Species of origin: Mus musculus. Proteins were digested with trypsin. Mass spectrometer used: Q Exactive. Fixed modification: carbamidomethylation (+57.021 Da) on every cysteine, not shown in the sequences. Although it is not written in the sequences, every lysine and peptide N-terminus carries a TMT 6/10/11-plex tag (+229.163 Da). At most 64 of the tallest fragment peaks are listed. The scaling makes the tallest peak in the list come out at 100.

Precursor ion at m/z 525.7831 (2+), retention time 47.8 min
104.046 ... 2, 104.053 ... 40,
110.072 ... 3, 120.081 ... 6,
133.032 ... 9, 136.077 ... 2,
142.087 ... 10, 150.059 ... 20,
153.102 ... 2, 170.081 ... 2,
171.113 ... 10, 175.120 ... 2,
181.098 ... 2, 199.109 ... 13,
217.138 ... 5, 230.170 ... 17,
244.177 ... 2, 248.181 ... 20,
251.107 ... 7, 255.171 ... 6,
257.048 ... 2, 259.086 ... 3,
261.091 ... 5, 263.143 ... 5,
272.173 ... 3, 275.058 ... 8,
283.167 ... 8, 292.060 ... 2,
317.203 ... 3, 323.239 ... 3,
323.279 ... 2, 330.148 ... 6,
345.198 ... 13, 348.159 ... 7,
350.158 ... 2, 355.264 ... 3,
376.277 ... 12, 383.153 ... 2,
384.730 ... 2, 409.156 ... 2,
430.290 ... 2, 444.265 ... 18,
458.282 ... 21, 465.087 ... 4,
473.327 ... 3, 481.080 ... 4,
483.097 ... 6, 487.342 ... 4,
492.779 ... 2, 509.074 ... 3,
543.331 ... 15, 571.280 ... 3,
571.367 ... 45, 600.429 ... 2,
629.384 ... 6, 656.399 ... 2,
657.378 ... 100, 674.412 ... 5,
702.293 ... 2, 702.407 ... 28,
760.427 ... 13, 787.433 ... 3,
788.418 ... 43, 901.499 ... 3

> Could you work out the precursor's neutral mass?
The value is 1049.552 Da, the product of (m/z − 1.00728) and 2.

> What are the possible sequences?
#1 DVVNMLM, very high, 98%

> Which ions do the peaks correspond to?
* 104.053 = M immonium
* 150.059 = y1
* 230.170 = tag ion
* 263.143 = y2
* 317.203 = a1
* 345.198 = b1
* 444.265 = b2
* 543.331 = b3
* 629.384 = a4
* 657.378 = b4
* 760.427 = a5
* 788.418 = b5
* 901.499 = b6

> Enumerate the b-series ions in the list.
b1, b2, b3, b4, b5 and b6.

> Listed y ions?
y1 and y2.

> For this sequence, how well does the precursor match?
Error in ppm: +6.1 (calculated m/z 525.7799).

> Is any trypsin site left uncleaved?
Missed sites: 0.